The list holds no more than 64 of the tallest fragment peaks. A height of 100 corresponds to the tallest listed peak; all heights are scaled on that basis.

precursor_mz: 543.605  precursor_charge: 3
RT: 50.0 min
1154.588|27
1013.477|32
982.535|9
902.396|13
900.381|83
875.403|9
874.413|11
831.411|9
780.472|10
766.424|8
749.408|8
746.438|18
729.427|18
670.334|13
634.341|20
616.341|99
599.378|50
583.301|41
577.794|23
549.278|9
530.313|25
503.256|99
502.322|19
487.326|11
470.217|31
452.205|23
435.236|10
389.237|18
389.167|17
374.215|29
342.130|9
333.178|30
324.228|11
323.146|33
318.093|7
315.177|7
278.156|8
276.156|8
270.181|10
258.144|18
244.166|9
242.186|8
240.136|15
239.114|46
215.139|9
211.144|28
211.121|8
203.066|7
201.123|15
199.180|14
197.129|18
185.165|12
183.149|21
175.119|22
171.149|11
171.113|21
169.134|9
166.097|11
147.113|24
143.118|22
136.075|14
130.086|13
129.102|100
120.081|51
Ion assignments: y1 = 175.119, y3 = 374.215, y4 = 503.256, y5 = 616.341, y6 = 729.427, b2 = 323.146, b3 = 470.217, b4 = 583.301, b5 = 670.334, b7 = 900.381, b8 = 1013.477, b3-H2O = 452.205, internal SDD = 318.093, immonium F = 120.081
Ranked matches:
  H(cam)QFISDDLLEQAR (toss-up, 50%)
  (cam)-HQFISDDLLEQAR (long shot, 25%)
  something unlisted (long shot, 25%)
These differ only in where the modification sits.

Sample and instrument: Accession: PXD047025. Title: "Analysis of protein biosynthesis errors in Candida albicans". The sample under study is from Candida albicans. Sample conditions: strain: T0; genotype: wild type; material: cells; medium: YPD; time: exponential phase (OD 1.0-1.5). Cleaved with trypsin. Run on Q Exactive.